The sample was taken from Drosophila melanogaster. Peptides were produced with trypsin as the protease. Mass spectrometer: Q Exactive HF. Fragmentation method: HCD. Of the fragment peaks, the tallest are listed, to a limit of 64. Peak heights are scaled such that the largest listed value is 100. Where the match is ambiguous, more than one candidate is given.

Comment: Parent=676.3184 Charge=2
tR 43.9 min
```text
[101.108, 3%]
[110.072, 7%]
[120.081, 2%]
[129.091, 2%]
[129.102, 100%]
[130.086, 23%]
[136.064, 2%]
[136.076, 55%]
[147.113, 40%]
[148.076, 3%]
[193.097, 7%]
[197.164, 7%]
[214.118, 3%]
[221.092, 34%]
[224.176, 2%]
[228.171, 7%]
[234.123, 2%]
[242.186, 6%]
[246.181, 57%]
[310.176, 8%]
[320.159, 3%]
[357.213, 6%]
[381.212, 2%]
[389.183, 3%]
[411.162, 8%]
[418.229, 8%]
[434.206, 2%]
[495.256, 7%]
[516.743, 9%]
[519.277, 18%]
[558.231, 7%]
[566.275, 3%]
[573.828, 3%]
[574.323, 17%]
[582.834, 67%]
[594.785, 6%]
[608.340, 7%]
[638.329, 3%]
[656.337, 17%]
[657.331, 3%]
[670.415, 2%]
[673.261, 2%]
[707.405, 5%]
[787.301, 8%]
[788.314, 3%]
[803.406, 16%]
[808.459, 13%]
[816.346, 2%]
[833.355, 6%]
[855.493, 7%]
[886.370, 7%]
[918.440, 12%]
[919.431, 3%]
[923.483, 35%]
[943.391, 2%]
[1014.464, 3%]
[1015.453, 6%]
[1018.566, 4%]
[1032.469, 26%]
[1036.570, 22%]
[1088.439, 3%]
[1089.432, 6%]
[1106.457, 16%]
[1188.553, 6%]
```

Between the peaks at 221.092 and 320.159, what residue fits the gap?
The distance between the peaks is 99.067, which fits the residue mass of valine (V), 99.068.

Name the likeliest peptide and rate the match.
YGVNDFHTGDVK
Chance of being right: 99%

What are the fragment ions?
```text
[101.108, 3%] imm. K
[110.072, 7%] imm. H
[120.081, 2%] imm. F
[129.091, 2%] unassigned
[129.102, 100%] y1-H2O+
[130.086, 23%] y1-NH3+
[136.064, 2%] unassigned
[136.076, 55%] imm. Y
[147.113, 40%] y1+
[148.076, 3%] unassigned
[193.097, 7%] a2+
[197.164, 7%] unassigned
[214.118, 3%] internal VN
[221.092, 34%] b2+
[224.176, 2%] unassigned
[228.171, 7%] y2-H2O+
[234.123, 2%] unassigned
[242.186, 6%] unassigned
[246.181, 57%] y2+
[310.176, 8%] unassigned
[320.159, 3%] b3+
[357.213, 6%] unassigned
[381.212, 2%] unassigned
[389.183, 3%] unassigned
[411.162, 8%] internal HTGD
[418.229, 8%] y4+
[434.206, 2%] b4+
[495.256, 7%] unassigned
[516.743, 9%] y9++
[519.277, 18%] y5+
[558.231, 7%] unassigned
[566.275, 3%] y10++
[573.828, 3%] unassigned
[574.323, 17%] unassigned
[582.834, 67%] unassigned
[594.785, 6%] y11++
[608.340, 7%] unassigned
[638.329, 3%] y6-H2O+
[656.337, 17%] y6+
[657.331, 3%] unassigned
[670.415, 2%] unassigned
[673.261, 2%] unassigned
[707.405, 5%] unassigned
[787.301, 8%] unassigned
[788.314, 3%] unassigned
[803.406, 16%] y7+
[808.459, 13%] unassigned
[816.346, 2%] unassigned
[833.355, 6%] b7+
[855.493, 7%] unassigned
[886.370, 7%] unassigned
[918.440, 12%] y8+
[919.431, 3%] unassigned
[923.483, 35%] unassigned
[943.391, 2%] unassigned
[1014.464, 3%] y9-H2O+
[1015.453, 6%] y9-NH3+
[1018.566, 4%] unassigned
[1032.469, 26%] y9+
[1036.570, 22%] unassigned
[1088.439, 3%] b10-H2O+
[1089.432, 6%] b10-NH3+
[1106.457, 16%] b10+
[1188.553, 6%] y11+
```

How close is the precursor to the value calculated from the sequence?
From the calculated m/z, 676.3175, an error of +1.3 ppm follows.

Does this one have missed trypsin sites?
None.